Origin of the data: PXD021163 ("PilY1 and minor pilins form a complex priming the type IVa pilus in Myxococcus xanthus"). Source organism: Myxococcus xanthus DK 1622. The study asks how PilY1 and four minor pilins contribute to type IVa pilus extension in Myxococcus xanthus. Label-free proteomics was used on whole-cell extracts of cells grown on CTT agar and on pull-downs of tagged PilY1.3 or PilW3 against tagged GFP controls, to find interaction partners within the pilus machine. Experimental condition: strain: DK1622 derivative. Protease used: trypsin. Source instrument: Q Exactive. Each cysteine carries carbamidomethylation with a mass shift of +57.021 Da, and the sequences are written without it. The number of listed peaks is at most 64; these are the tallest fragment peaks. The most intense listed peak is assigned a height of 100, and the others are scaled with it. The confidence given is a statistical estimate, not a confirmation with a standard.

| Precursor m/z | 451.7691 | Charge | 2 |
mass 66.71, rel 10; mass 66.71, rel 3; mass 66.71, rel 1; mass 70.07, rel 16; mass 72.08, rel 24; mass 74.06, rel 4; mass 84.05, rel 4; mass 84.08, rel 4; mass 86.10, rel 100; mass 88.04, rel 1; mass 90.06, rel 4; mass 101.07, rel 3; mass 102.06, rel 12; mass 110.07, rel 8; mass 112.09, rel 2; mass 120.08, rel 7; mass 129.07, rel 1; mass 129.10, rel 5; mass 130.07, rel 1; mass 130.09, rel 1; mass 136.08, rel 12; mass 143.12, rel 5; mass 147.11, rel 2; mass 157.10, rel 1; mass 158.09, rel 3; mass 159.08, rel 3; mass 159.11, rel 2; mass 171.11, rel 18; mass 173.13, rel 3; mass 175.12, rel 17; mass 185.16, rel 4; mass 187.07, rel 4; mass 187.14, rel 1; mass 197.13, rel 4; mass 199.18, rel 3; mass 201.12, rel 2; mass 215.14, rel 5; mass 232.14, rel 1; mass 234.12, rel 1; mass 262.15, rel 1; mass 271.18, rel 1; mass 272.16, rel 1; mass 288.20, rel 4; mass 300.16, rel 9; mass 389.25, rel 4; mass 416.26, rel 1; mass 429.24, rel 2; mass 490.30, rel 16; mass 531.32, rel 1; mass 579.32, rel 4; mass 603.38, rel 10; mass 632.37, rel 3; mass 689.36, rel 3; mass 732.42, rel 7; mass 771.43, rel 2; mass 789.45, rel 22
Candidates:
#1 LGEITTLR 0.99
Mods: none
Molecular formula: C39H71N11O13
Monoisotopic mass: 901.5233 Da
Explained intensity: 65%
Bond coverage: 7 of 7
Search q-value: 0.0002
Protein: Lipoprotein (MXAN_2710, Q1D8U6)
Taxon: Myxococcus xanthus
Precursor neutral mass: 901.524 Da
Residues the ladder does not order: none
Fragment matches:
  86.10 immonium L/I
  789.45 y_7
  171.11 b_2
  175.12 y_1
  490.30 y_4
  102.06 immonium E
  603.38 y_5
  300.16 b_3
  732.42 y_6
  143.12 a_2
  215.14 int. IT
  74.06 immonium T
  389.25 y_3
  197.13 int. IT-H2O
  187.07 int. GE
  84.05 immonium E-H2O
  288.20 y_2
  159.08 int. GE-CO
  158.09 y_1-NH3
  771.43 y_7-H2O
  112.09 immonium R-NH3
  271.18 y_2-NH3
  187.14 int. IT-CO
  272.16 a_3